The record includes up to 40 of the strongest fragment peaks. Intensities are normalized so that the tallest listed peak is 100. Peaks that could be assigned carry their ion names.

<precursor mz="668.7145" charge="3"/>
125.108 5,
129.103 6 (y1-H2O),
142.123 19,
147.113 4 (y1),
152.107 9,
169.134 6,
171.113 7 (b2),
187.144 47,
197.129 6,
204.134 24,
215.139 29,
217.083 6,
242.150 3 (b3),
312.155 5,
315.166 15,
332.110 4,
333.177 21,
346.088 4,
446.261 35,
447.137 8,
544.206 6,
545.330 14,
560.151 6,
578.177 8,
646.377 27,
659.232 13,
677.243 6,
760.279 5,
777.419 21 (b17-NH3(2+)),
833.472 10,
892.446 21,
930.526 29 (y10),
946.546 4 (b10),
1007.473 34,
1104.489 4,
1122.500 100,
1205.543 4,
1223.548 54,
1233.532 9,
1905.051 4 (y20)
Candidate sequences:
1. VAAAAQAHLLQPGGLATTSVK [probable, 90%]
Modified residues: none
Chemical formula: C88H150N26O27
Calculated monoisotopic mass: 2003.1164 Da
Share of listed intensity explained: 12%
Cleavages seen: 6 of 20
Neutral mass: 2003.122 Da
Probable second peptide in the scan: LTDDDMTVIEGK, charge 2, m/z 668.82; its peaks: 204.134 is y2 | 215.139 is b2 | 333.177 is y3 | 446.261 is y4 | 545.330 is y5 | 646.377 is y6 | 892.446 is y8 | 1007.473 is y9 | 1122.500 is y10 | 1223.548 is y11

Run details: Sampled organism(s): Salmonella enterica subsp. enterica serovar Typhimurium str. 14028S. The sample: strain: 14028s (NCTC 12023); genotype: wild type; material: whole cell lysate; treatment: growth temperature 20 °C; medium: LB medium. The protein sample was treated with trypsin for digestion. What were the spectra measured on? Q Exactive.